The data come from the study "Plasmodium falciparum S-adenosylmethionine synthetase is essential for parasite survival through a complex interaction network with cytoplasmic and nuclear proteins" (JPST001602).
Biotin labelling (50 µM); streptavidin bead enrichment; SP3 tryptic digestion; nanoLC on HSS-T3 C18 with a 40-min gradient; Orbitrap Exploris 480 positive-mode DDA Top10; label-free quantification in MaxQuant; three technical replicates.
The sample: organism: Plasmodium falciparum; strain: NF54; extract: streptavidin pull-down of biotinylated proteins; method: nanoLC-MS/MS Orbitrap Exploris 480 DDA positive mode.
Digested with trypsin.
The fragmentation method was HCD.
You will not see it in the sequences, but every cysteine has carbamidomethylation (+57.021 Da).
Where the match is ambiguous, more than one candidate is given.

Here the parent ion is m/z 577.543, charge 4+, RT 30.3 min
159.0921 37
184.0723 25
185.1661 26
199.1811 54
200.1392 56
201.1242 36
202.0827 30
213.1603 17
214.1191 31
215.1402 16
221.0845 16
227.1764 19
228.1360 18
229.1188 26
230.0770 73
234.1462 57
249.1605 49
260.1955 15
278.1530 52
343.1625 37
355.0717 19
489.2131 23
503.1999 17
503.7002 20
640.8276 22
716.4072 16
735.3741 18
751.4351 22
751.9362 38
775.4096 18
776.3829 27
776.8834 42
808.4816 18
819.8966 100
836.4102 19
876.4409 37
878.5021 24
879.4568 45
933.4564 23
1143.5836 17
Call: NDLVNLSGVDHGHLTSEWVSK
Match confidence: near certain
Other possibilities: none found
Molecular formula: C100H155N29O34
Calculated monoisotopic mass: 2306.1291 Da
Share of listed intensity explained: 43%
Measured neutral mass: 2306.143 Da
Residues the ladder does not order: N1-D2, G8-D10, G12-L14, S16-V19, S20-K21
Fragment matches: W immonium = 159.0921, a2 = 202.0827, b2 = 230.0770, y2 = 234.1462, b3 = 343.1625, y11^2 = 640.8276, y6 = 735.3741, y14^2 = 776.3829, y14^2 M+1 = 776.8834, y15^2 = 819.8966, y7 = 836.4102, y16^2 = 876.4409, y17^2 = 933.4564, y10 = 1143.5836